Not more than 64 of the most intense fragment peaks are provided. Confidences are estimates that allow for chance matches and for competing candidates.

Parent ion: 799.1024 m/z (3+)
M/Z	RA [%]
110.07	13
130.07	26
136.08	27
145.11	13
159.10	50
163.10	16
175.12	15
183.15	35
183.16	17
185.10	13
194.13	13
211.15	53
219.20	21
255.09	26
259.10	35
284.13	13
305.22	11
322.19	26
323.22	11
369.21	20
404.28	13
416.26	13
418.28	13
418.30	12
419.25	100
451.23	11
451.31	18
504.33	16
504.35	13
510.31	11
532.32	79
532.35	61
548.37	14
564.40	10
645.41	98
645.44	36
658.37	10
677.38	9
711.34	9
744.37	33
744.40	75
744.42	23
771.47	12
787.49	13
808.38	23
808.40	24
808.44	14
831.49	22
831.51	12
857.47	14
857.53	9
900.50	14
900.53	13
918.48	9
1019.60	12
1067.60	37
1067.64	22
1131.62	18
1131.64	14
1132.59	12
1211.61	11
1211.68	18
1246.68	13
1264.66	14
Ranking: {"[iTRAQ8plex]-NILWSTTGSPLIPLM[Oxidation]EFR": "99%"}
Mods: an iTRAQ 8-plex tag on the N-terminus and oxidation on M15 | Elemental formula: C103[13C]7H175N26[15N]O30S | Precursor error: -2.9 ppm | Intensity explained: 29% | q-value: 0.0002 | Protein's organism: Arachis hypogaea | Measured neutral mass: 2394.285 Da | Order taken from the database: S5-T6, T7-S9, P10-I12, L14-M15, F17-R18
Fragment assignments: y2 322.19, y3 451.23, y5 711.34, y6 808.40, y9 1131.62, b1 419.25, b2 532.35, b3 645.41, b4 831.51, b6 1019.60, y11-CH4SO 1211.68, b5-H2O 900.53, b9-H2O 1246.68, a2 504.35

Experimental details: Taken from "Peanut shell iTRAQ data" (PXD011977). Species: Arachis hypogaea. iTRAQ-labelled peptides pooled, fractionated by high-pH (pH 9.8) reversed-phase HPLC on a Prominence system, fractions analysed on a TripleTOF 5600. Experimental condition: run type: fraction series; material: shell; extract: high-pH reversed-phase peptide fraction; itraq channels: mixed treatment conditions. Cleaved with trypsin. Instrument = TripleTOF 5600.